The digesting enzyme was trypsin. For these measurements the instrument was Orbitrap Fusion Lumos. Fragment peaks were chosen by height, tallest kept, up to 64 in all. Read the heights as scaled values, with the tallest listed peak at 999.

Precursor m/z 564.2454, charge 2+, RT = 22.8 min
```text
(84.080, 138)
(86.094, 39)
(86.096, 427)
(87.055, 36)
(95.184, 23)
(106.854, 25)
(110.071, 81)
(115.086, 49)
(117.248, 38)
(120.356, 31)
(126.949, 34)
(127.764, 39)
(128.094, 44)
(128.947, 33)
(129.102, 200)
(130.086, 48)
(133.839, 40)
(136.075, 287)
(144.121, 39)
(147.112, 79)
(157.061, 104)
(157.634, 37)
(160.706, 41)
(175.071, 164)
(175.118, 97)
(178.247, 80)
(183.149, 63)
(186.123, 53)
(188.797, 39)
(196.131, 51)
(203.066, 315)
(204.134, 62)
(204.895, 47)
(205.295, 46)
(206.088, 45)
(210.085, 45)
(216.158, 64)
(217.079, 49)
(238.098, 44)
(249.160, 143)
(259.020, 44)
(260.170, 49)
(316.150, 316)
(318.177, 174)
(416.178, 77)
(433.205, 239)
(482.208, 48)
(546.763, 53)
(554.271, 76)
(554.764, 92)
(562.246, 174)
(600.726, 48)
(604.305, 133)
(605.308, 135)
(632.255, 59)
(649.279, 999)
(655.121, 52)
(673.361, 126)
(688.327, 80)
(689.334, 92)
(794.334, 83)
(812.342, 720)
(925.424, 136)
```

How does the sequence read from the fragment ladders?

In neutral form, the 2+ precursor at m/z 564.2454 has a mass of 1126.476 Da.

For the y series, read from the C-terminus and start from water plus a proton (19.018):
y1 147.112: +128.094 = K
y2 204.134: +57.022 = G
y3 318.177: +114.043 = N
y4 433.205: +115.028 = D
y5 562.246: +129.041 = E
y6 649.279: +87.033 = S
y7 812.342: +163.063 = Y
y8 925.424: +113.082 = L/I
Last y ion to MH+: 202.06 = a mass that would fit A + M, or D + S

b ions, from the N-terminus, starting at a proton (1.007):
b2 203.066: +202.059 = a mass that would fit A + M, or D + S
b3 316.150: +113.084 = L/I

That gives [202.059]LYSEDNGK; these steps do not settle the rest. Leu and Ile weigh the same, so both are written L.

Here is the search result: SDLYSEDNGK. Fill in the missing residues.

202.059 = SD (calculated 202.059)
The peptide's calculated mass is 1126.478 Da.

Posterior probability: 99%
Marked peaks: y6 = 649.28; y7 = 812.34; L/I immonium = 86.10; b3 = 316.15; b2 = 203.07; Y immonium = 136.08; y4 = 433.21; y1-H2O = 129.10; y5 = 562.25; y3 = 318.18; a2 = 175.07; K-NH3 immonium = 84.08; y8 = 925.42; y7-H2O = 794.33; y1 = 147.11; y4-NH3 = 416.18; y2 = 204.13; y6-NH3 = 632.26; y2-H2O = 186.12; y1-NH3 = 130.09; N immonium = 87.06